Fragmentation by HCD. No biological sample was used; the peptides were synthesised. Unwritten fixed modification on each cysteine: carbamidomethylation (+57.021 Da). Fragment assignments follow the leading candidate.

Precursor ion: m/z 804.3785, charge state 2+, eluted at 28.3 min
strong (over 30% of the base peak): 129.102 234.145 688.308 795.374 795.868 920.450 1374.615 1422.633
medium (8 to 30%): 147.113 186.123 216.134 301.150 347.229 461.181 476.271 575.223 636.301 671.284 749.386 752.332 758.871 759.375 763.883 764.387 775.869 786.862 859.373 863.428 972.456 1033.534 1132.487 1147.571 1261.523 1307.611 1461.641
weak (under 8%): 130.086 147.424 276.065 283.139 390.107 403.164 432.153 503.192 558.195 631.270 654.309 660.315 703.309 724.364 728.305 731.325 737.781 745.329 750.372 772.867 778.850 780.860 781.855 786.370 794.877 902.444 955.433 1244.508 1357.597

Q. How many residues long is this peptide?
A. Residue count: 14.

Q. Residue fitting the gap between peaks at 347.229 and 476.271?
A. Here the gap is 129.042, a match for glutamate (E) with its residue mass of 129.043.

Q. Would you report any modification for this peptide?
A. None to report.

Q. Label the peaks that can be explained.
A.
147.113  y1
234.145  y2
347.229  y3
476.271  y4
636.301  y5
749.386  y6
863.428  y7
920.450  y8
1033.534  y9
1147.571  y10
1307.611  y11
654.309  y11++
1422.633  y12
775.869  y13++
186.123  b2
301.150  b3
461.181  b4
575.223  b5
688.308  b6
745.329  b7
859.373  b8
972.456  b9
1132.487  b10
1261.523  b11
631.270  b11++
1374.615  b12
1461.641  b13
731.325  b13++
129.102  y1-H2O
130.086  y1-NH3
216.134  y2-H2O
902.444  y8-H2O
703.309  y12-NH3++
283.139  b3-H2O
558.195  b5-NH3
671.284  b6-NH3
728.305  b7-NH3
955.433  b9-NH3
1244.508  b11-NH3
1357.597  b12-NH3
660.315  a6
795.374  parent-H2O++
795.868  parent-NH3++
276.065  int(DC)
390.107  int(DCN)
403.164  int(LCE)
503.192  int(DCNL)

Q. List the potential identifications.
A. GKDCNLGNLCEISK - 99%

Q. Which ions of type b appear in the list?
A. b2, b3, b4, b5, b6, b7, b8, b9, b10, b11, b12 and b13.

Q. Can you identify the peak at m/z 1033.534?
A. Ion: y9. m/z: 1033.534. Corresponds to the last 9 residues (LGNLCEISK), charge 1+.

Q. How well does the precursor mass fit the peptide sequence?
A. -1.2 ppm, based on a calculated m/z of 804.3794.

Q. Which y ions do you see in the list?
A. y1, y2, y3, y4, y5, y6, y7, y8, y9, y10, y11, y12 and y13.